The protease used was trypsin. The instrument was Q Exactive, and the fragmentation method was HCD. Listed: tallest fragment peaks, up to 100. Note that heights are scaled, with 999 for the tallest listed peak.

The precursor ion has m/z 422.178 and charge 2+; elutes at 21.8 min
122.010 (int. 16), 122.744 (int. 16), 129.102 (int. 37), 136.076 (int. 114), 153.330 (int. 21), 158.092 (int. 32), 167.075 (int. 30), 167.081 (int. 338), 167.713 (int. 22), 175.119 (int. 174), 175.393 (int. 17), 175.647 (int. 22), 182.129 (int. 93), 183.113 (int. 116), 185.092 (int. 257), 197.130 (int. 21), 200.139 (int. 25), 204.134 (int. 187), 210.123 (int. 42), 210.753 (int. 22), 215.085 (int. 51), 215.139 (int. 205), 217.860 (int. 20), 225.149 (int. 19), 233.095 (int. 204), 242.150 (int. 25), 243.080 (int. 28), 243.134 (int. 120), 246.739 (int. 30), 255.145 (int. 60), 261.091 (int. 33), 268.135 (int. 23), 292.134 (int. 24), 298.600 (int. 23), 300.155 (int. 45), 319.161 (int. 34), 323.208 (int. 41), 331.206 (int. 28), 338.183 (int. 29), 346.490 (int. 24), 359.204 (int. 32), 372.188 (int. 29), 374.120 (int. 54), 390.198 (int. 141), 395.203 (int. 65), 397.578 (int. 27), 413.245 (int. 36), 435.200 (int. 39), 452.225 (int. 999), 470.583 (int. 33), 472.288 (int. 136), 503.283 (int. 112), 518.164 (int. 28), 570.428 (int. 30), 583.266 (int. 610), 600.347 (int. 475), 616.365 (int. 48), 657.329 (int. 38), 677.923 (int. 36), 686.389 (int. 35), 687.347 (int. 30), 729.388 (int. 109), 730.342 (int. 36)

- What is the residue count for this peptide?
  It contains 7 residues.

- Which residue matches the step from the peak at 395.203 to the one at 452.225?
  The observed gap, 57.022, agrees with the residue mass of glycine (G), 57.021.

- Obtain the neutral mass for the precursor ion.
  Applying (m/z − 1.00728) × 2 yields 842.341 Da.

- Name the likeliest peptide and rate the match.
  EMMGGYR
Conf.: 0.99

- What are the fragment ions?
  136.076 -> Imm-Y | 158.092 -> y1-NH3 | 175.119 -> y1 | 233.095 -> a2 | 243.080 -> b2-H2O | 261.091 -> b2 | 292.134 -> y5++ | 338.183 -> y2 | 374.120 -> b3-H2O | 395.203 -> y3 | 435.200 -> y4-NH3 | 452.225 -> y4 | 583.266 -> y5

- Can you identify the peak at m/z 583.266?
  m/z 583.266 is assigned as y5, that is, the last 5 residues (MGGYR), charge 1+.

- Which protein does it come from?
  Adenylyl-sulfate reductase subunit beta (THSYN_16395, A0A2K8U9W0), residues 141 to 147.

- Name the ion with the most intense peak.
  m/z 452.225 corresponds to y4, i.e. the last 4 residues (GGYR), charge 1+.

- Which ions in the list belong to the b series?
  b2.